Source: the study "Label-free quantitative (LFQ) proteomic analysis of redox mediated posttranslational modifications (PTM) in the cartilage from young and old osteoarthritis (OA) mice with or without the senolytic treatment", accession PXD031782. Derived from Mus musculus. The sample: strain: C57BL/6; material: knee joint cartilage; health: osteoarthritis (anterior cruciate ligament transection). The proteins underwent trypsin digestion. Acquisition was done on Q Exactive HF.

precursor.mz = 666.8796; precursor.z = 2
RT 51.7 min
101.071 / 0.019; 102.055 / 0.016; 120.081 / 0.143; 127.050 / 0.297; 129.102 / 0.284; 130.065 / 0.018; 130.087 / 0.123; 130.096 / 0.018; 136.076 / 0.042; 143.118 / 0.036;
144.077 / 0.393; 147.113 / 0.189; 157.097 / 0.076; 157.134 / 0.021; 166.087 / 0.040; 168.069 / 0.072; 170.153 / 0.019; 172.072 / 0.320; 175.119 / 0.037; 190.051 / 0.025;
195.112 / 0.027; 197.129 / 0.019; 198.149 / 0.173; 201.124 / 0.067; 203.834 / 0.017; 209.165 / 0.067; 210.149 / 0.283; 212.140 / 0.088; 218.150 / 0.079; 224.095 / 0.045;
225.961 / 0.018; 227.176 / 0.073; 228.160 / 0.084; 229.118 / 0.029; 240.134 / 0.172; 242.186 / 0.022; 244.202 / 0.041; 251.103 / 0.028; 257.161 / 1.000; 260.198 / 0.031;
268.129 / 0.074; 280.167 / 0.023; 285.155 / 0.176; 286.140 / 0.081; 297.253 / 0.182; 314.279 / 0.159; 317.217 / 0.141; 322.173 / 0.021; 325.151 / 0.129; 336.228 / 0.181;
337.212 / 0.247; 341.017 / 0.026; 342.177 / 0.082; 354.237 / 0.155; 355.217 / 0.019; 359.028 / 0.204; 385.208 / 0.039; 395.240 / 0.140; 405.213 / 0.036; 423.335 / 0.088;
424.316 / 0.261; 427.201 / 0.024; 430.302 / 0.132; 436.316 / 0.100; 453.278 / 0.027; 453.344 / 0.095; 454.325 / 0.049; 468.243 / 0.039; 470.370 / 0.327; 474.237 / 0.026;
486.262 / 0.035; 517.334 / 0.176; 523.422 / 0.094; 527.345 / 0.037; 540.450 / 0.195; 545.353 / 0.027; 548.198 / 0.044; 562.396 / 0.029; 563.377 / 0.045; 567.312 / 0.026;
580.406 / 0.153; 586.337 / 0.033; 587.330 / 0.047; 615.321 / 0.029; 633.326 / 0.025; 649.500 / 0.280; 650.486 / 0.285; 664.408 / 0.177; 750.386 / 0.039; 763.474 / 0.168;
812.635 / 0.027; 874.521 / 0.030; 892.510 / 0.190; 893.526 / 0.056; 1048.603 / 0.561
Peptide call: (cam)-NIGVEVFSLGIK
Confidence: 80%
Lower-ranked matches: none
Neutral mass: 1331.745 Da
Fragment ions: 147.113 -> y1 | 260.198 -> y2 | 317.217 -> y3 | 430.302 -> y4 | 517.334 -> y5 | 664.408 -> y6 | 763.474 -> y7 | 892.510 -> y8 | 1048.603 -> y10 | 172.072 -> b1 | 285.155 -> b2 | 342.177 -> b3 | 129.102 -> y1-H2O | 130.087 -> y1-NH3 | 242.186 -> y2-H2O | 268.129 -> b2-NH3 | 325.151 -> b3-NH3 | 144.077 -> a1 | 257.161 -> a2 | 286.140 -> int GVE | 385.208 -> int GVEV | 405.213 -> int FSLG | 102.055 -> imm. E | 120.081 -> imm. F